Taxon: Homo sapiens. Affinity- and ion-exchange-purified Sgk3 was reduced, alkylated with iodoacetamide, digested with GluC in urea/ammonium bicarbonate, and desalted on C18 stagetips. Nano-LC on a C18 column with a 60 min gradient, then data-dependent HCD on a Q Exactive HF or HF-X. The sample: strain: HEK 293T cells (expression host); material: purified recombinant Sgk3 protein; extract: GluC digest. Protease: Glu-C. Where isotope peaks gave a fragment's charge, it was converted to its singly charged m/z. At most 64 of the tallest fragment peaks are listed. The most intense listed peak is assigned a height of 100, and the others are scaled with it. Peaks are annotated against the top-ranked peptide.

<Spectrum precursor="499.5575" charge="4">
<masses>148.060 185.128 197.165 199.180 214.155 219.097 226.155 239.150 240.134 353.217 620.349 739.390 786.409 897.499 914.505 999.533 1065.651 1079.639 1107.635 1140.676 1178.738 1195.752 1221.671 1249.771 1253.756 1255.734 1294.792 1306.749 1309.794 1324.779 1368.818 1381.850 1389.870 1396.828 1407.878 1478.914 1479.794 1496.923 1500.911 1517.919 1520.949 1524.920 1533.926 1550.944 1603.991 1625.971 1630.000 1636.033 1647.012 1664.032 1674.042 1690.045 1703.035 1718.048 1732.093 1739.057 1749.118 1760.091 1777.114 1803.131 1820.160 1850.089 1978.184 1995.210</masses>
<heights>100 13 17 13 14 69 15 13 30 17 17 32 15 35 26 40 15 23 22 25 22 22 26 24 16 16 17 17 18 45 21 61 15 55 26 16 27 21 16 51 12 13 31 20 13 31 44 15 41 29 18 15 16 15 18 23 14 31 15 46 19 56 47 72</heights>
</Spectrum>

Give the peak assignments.
148.060  y1
219.097  y2
1195.752  y11
1309.794  y12
1396.828  y13
1524.920  y14
1625.971  y15
1739.057  y16
1550.944  b14
1664.032  b15
1777.114  b16
1850.089  y17-NH3
239.150  b2-H2O
240.134  b2-NH3
353.217  b3-NH3
1107.635  b10-NH3
1533.926  b14-NH3
1647.012  b15-NH3
1760.091  b16-NH3
1636.033  a15
1749.118  a16
1995.210  prec

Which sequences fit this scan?
KQLTKSNAPRVKAKIIAE (prob. 99%)

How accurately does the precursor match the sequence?
That is an error of +0.4 ppm, since the calculated m/z is 499.5573.

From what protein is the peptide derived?
Glutamate dehydrogenase 2, mitochondrial (GLUD2, P49448), residues 386 to 403 (other genes whose proteins hold it: 1).